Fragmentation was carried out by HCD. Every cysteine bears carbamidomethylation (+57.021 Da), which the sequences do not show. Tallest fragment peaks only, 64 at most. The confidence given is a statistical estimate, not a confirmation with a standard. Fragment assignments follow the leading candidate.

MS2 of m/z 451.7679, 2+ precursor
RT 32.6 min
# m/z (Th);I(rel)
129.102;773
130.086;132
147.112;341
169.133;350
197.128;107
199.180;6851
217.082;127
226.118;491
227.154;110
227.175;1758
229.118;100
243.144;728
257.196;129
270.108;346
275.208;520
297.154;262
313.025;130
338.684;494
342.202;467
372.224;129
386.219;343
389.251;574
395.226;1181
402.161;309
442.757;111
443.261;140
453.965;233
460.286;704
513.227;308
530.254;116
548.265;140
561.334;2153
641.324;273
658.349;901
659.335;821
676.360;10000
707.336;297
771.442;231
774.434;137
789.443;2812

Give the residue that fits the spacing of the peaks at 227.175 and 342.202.
The spacing comes out at 115.027. That corresponds to aspartate (D), residue mass 115.027.

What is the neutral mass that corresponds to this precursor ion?
The expression (m/z − 1.00728) × 2 evaluates to 901.521 Da.

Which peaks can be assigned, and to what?
y1 +K at 147.112, y2 +K at 275.208, y3 +N at 389.251, y4 +A at 460.286, y5 +T at 561.334, y6 +D at 676.360, y6²⁺ at 338.684, y7 +L at 789.443, y7²⁺ at 395.226, b2 +LL at 227.175, b3 +D at 342.202, y1-H2O at 129.102, y1-NH3 at 130.086, y2-H2O at 257.196, y3-NH3 at 372.224, y6-H2O at 658.349, y6-NH3 at 659.335, y7-H2O²⁺ at 386.219, a2 at 199.180, int(DT) at 217.082, int(LD) at 229.118, int(NK) at 243.144, int(DTAN) at 402.161

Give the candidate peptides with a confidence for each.
LLDTANKK (0.99)

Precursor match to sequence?
The theoretical value, m/z 451.7689, yields a relative error of -2.3 ppm.

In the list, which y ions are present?
y1, y2, y3, y4, y5, y6 and y7.

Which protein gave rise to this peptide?
Asparagine synthetase [glutamine-hydrolyzing] (ASNS, P08243), residues 125 to 132.